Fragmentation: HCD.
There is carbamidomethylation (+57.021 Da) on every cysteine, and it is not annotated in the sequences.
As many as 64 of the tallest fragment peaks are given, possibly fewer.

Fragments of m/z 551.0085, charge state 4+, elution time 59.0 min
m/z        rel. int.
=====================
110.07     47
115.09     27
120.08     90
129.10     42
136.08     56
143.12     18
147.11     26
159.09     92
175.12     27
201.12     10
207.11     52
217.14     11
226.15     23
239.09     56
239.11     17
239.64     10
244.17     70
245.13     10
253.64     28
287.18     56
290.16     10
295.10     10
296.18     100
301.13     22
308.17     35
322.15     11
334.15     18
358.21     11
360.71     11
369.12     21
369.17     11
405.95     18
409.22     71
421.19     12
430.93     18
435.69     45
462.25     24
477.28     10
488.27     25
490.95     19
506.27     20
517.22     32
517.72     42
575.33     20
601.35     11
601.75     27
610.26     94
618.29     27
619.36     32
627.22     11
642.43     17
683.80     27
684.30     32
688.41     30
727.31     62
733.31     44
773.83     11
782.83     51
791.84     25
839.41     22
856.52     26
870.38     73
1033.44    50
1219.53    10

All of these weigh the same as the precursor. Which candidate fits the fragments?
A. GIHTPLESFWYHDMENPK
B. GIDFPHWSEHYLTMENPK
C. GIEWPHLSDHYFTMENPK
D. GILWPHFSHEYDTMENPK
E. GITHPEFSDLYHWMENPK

Candidate A, GIHTPLESFWYHDMENPK. Matched b and y ion counts: 19 for A, 4 for B, 4 for C, 4 for D and 7 for E.

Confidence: 0.99
Peak assignments: 147.11 y(1), 244.17 y(2), 358.21 y(3), 618.29 y(5), 733.31 y(6), 870.38 y(7), 435.69 y(7)++, 1033.44 y(8), 517.22 y(8)++, 1219.53 y(9), 610.26 y(9)++, 683.80 y(10)++, 727.31 y(11)++, 791.84 y(12)++, 308.17 b(3), 409.22 b(4), 506.27 b(5), 253.64 b(5)++, 619.36 b(6), 129.10 y(1)-H2O, 226.15 y(2)-H2O, 301.13 y(5)-NH3++, 601.75 y(9)-NH3++, 782.83 y(12)-H2O++, 290.16 b(3)-H2O, 488.27 b(5)-H2O, 601.35 b(6)-H2O, 143.12 a(2), 239.11 internal HT, 334.15 internal FW, 421.19 internal SFW, 110.07 Imm-H, 120.08 Imm-F, 136.08 Imm-Y, 159.09 Imm-W, 517.72 y(8)++ isotope, 684.30 y(10)++ isotope